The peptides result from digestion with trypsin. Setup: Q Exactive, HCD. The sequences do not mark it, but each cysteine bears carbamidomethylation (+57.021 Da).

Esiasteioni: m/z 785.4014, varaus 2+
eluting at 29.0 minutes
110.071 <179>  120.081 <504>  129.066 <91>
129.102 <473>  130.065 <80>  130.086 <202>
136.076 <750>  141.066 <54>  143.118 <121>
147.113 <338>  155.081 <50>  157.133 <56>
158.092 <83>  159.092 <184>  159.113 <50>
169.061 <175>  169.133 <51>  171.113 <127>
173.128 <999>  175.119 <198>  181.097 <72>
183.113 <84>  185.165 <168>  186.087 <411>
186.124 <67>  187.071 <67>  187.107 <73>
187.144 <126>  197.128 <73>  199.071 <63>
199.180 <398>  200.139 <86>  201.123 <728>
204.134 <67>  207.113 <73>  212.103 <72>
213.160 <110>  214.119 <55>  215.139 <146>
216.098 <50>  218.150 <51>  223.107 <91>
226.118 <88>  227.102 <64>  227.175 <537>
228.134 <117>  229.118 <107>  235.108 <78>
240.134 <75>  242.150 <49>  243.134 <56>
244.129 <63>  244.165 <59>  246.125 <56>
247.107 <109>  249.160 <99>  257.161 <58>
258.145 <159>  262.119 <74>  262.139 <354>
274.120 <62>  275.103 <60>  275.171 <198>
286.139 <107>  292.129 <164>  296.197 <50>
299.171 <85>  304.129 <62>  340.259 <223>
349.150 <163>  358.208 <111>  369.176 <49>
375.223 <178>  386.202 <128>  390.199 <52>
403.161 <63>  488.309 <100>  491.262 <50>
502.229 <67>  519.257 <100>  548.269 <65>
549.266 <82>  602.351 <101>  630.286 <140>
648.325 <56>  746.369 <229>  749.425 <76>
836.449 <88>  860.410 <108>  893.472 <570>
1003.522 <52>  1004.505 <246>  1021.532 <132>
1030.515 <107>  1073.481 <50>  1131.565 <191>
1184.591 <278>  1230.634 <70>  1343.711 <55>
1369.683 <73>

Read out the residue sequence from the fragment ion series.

Precursor at m/z 785.4014 and 2+, hence neutral mass 1568.788 Da.

y series, reading in from the C-terminus, initial value water plus a proton (19.018):
y1 147.113: +128.095 = K
y2 262.139: +115.026 = D
y3 375.223: +113.084 = L/I
y4 488.309: +113.086 = L/I
y5 602.351: +114.042 = N
y6 749.425: +147.074 = F
y7 836.449: +87.024 = S
y8 893.472: +57.023 = G
y9 1021.532: +128.060 = Q
y10 1184.591: +163.059 = Y
y12 1369.683: +185.092 = a gap that could be A + N, or G + Q
From the last y ion to the intact peptide (MH+): 200.11 = a gap that could be L/I + S, or T + V

b series, read from the N-terminus, beginning at a proton (1.007):
b2 201.123: +200.116 = a gap that could be L/I + S, or T + V
b3 258.145: +57.022 = G
b4 386.202: +128.057 = Q
b5 549.266: +163.064 = Y

Together the steps give [200.116 Da]GQYQGSFNLLDK, with each open stretch written as its mass. Any L could be I.

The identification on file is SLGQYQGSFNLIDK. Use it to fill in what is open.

SL weighs 200.116, for the gap of 200.116.
The whole peptide comes to 1568.783 Da, against 1568.788 measured.

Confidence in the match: firm
Annotated peaks:
ion	m/z
imm(F)	120.081
y1-H2O	129.102
y1-NH3	130.086
imm(Y)	136.076
LG-CO internal	143.118
y1	147.113
GQ-CO internal	158.092
LG internal	171.113
a2	173.128
b2-H2O	183.113
GQ internal	186.087
NL-CO internal	200.139
b2	201.123
SF-CO internal	207.113
NL internal	228.134
ID internal	229.118
SF internal	235.108
b3-H2O	240.134
y2-H2O	244.129
b3	258.145
FN internal	262.119
y2	262.139
QY internal	292.129
LGQ internal	299.171
GQY internal	349.150
a4	358.208
b4-NH3	369.176
y3	375.223
b4	386.202
y4	488.309
b5	549.266
y5	602.351
y6	749.425
y7	836.449
y8	893.472
y9-H2O	1003.522
y9-NH3	1004.505
y9	1021.532
y10	1184.591
y12	1369.683
Likely co-fragmented peptide: LILVTGINPTSAGEGK, 2+, precursor 785.45. Ions: y2 204.134, b2 227.175, b3 340.259, y4 390.199, y6 548.269, y8 746.369, y9 860.410, y11 1030.515, y12 1131.565, y13 1230.634, y14 1343.711